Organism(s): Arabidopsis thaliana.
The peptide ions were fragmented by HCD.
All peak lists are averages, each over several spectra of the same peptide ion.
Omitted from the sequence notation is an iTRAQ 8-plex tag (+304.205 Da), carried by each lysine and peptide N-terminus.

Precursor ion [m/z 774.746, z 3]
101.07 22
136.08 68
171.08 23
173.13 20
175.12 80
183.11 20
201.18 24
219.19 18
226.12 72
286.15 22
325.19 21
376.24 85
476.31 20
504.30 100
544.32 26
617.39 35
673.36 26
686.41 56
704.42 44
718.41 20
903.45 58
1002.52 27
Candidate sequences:
- AQISIYDPQVTEEQIQR (high, 99%)
Mods: only the fixed ones
Formula: C94[13C]7H164N27[15N]O34
Matched intensity: 86%
Bonds covered: 9 of 16
Order not shown by the fragments: I5-Q9, T11-E12, Q14-Q16
Peak labels: 101.07 is imm Q, 136.08 is imm Y, 175.12 is y1, 226.12 is int PQ, 286.15 is y2-NH3, 325.19 is int PQV, 376.24 is b1, 476.31 is a2, 504.30 is b2, 544.32 is y4, 617.39 is b3, 673.36 is y5, 686.41 is b4-H2O, 704.42 is b4, 903.45 is y7, 1002.52 is y8